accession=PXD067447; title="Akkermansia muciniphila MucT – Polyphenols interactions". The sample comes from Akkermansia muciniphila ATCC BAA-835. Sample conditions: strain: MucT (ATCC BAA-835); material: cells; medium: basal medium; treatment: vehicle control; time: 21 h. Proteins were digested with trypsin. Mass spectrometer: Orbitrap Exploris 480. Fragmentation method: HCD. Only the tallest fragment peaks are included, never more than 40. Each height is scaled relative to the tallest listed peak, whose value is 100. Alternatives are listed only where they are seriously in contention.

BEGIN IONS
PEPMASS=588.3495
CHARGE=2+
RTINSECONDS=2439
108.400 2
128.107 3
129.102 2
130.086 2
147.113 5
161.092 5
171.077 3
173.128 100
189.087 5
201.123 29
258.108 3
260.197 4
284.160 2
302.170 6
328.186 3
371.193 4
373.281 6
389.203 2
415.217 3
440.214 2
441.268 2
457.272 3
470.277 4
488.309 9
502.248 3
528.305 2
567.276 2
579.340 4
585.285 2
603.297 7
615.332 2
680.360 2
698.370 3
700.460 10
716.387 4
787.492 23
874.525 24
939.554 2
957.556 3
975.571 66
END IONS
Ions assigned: 147.11 -> y1; 260.20 -> y2; 373.28 -> y3; 488.31 -> y4; 700.46 -> y6; 787.49 -> y7; 874.53 -> y8; 975.57 -> y9; 201.12 -> b2; 302.17 -> b3; 389.20 -> b4; 129.10 -> y1-H2O; 130.09 -> y1-NH3; 957.56 -> y9-H2O; 284.16 -> b3-H2O; 371.19 -> b4-H2O; 173.13 -> a2; 579.34 -> precursor-H2O++; 161.09 -> internal TS-CO; 171.08 -> internal TS-H2O; 189.09 -> internal TS; 328.19 -> internal IVD; 415.22 -> internal SIVD; 441.27 -> internal IVDI
Suggested sequence: SITSSIVDILK (high, 99%)
Modifications: none
Formula: C52H94N12O18
Mass error: +3.0 ppm
Explained intensity: 88%
Bond coverage: 8 of 10
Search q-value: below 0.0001
Protein match: Alanine--glyoxylate transaminase (Amuc_0703, B2UQ05)
Protein positions: 345-355